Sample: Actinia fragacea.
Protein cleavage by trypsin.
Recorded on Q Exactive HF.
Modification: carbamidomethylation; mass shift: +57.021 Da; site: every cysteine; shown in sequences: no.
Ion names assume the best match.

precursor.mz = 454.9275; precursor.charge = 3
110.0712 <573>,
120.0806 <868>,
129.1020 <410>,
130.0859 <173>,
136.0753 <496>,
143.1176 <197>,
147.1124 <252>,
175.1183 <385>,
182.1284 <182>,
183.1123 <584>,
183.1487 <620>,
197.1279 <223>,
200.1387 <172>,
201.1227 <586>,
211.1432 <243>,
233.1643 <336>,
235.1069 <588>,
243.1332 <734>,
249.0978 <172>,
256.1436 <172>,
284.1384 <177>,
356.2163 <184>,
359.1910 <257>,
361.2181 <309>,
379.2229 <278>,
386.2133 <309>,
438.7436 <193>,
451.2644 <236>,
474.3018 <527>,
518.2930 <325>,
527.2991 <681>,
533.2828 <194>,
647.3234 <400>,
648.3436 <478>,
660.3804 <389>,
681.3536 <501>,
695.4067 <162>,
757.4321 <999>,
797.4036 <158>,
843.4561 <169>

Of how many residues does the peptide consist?
Residue count: 11.

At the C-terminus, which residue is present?
The residue is arginine (R).

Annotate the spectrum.
110.0712 = Imm-H; 175.1183 = y1; 200.1387 = a2; 361.2181 = y3; 379.2229 = y6^2; 438.7436 = y7-18^2; 451.2644 = b4-18; 474.3018 = y4; 660.3804 = y5; 757.4321 = y6

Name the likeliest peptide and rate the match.
QVLQHPWIVSR
Estimated confidence: very strong